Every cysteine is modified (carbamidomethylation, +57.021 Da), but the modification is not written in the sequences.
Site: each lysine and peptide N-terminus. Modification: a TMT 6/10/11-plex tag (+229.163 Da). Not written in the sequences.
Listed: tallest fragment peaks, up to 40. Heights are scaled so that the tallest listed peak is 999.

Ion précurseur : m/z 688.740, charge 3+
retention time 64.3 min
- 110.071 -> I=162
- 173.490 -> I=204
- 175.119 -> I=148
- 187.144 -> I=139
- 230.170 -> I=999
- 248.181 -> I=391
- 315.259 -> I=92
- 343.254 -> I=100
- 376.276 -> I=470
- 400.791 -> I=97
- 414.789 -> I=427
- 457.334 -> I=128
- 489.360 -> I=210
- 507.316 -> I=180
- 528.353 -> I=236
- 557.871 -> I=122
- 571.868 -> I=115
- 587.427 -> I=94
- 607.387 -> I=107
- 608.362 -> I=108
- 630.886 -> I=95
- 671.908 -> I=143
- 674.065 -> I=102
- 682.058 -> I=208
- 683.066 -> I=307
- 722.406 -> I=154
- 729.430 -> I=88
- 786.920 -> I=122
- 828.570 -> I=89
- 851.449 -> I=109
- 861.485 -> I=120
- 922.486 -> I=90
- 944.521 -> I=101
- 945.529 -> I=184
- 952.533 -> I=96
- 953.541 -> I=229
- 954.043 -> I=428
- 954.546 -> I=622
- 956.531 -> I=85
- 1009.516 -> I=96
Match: KIQINSAENTMK (very high)
Modifications: only the fixed ones
Bond coverage: 9 of 11
Neutral mass: 2063.198 Da
Order not fixed by the main ion series: I2-Q3, I4-N5
Peak labels: 376.276 -> y1; 507.316 -> y2; 608.362 -> y3; 722.406 -> y4; 851.449 -> y5; 922.486 -> y6; 1009.516 -> y7; 587.427 -> b1; 828.570 -> b3; 414.789 -> b3++; 528.353 -> b5++; 571.868 -> b6++; 607.387 -> b7++; 671.908 -> b8++; 683.066 -> precursor-NH3+++; 230.170 -> whole tag

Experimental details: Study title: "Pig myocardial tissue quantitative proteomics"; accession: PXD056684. The sample comes from Sus scrofa domesticus. Experimental condition: strain: Large White; material: myocardial tissue. The digest was prepared with trypsin. The peptide ions were fragmented by HCD; the mass spectrometer was Orbitrap Fusion.